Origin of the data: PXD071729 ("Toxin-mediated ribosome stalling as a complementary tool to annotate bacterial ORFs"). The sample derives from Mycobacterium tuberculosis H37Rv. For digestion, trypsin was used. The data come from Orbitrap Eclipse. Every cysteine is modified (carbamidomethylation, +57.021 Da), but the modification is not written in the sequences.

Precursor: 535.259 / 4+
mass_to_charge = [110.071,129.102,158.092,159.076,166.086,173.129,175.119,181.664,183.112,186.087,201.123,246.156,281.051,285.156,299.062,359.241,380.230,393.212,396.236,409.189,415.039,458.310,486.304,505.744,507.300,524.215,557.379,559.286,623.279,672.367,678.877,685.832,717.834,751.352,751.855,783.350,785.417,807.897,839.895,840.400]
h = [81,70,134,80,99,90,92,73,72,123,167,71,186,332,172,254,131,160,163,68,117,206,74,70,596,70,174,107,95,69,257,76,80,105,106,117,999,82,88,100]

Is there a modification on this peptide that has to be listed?
Yes. Modification(s): oxidation on M18.

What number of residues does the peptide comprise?
Residue count: 19.

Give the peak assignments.
175.119: y1; 409.189: y3; 524.215: y4; 623.279: y5; 505.744: y8^2; 717.834: y12^2; 783.350: y13^2; 839.895: y14^2; 159.076: b2; 807.897: b15^2; 158.092: y1-17; 559.286: y5-64; 672.367: y6-64; 685.832: y12-64^2; 751.352: y13-64^2; 110.071: imm(H); 751.855: y13-64^2 isotope; 840.400: y14^2 isotope

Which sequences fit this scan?
TGTTVLMATHDHHIVDSM[Oxidation]R, probability 0.99

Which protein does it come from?
Cell division ATP-binding protein FtsE (ftsE, O05779), residues 188 to 206.

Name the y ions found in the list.
y1, y3, y4, y5, y8, y12, y13 and y14.

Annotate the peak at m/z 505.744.
The annotation at m/z 505.744 is y8^2, which stands for the last 8 residues (HHIVDSMR), charge 2+.